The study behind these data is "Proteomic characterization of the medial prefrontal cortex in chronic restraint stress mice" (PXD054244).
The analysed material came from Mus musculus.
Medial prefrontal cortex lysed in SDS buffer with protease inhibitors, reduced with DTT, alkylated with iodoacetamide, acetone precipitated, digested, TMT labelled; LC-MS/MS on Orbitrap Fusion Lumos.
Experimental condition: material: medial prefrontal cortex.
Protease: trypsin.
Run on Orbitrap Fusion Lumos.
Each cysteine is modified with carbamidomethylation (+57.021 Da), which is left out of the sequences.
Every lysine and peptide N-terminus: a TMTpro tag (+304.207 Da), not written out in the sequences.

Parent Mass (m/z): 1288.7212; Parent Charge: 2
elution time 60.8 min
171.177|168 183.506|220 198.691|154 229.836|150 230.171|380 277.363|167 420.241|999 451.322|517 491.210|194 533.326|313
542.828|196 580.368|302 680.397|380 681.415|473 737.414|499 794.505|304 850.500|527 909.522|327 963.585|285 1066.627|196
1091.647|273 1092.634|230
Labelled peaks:
y1	451.322
y2	580.368
y3	681.415
y4	794.505
y5	909.522
b1	420.241
b2	533.326
b3	680.397
b4	737.414
b5	850.500
b6	963.585
b7	1091.647
Possible sequences:
#1 DIFGLLQAYADGVDLTEK | 0.90
Calculated mass: 2575.4031 Da
Mass error: +9.6 ppm
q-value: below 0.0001